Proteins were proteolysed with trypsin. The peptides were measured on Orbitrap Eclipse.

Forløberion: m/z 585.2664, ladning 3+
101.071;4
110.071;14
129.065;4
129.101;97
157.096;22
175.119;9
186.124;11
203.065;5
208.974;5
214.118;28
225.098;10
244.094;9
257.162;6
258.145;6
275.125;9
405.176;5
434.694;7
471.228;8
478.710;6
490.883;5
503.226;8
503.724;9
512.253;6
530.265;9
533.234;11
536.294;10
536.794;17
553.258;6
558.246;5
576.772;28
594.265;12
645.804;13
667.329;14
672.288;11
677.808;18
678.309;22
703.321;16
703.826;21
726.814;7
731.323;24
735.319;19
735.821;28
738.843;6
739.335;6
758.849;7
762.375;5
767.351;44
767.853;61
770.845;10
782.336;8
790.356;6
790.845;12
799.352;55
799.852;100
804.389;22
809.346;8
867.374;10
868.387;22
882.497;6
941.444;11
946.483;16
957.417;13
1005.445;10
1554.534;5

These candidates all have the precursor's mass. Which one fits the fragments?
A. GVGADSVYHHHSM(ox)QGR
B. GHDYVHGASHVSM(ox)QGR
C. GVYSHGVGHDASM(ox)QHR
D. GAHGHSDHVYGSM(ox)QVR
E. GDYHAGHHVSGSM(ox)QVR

Option A: GVGADSVYHHHSM(ox)QGR. Number of matched b and y ions: 13 for A, 2 for B, 3 for C, 2 for D and 1 for E.

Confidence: near certain
Fragment matches: 799.852 is y_14++ M+1 | 129.101 is a_2 | 767.853 is y_14-CH4SO++ M+1 | 799.352 is y_14++ | 767.351 is y_14-CH4SO++ | 735.821 is y_12++ M+1 | 214.118 is b_3 | 731.323 is y_6 | 678.309 is y_11++ M+1 | 804.389 is y_7-CH4SO | 157.096 is b_2 | 868.387 is y_7 | 703.826 is y_12-CH4SO++ M+1 | 735.319 is y_12++ | 677.808 is y_11++ | 703.321 is y_12-CH4SO++ | 667.329 is y_6-CH4SO | 110.071 is immonium H | 645.804 is y_11-CH4SO++ | 594.265 is y_5 | 790.845 is y_14-NH3++ | 186.124 is a_3 | 941.444 is y_8-CH4SO | 533.234 is y_14+++ | 1005.445 is y_8 | 770.845 is y_13++ | 503.724 is y_8++ M+1 | 175.119 is y_1 | 530.265 is y_5-CH4SO | 244.094 is internal GAD | 471.228 is y_8-CH4SO++ | 503.226 is y_8++ | 434.694 is y_7++ | 726.814 is y_12-NH3++ | 738.843 is y_13-CH4SO++ | 790.356 is y_14-H2O++ | 101.071 is immonium Q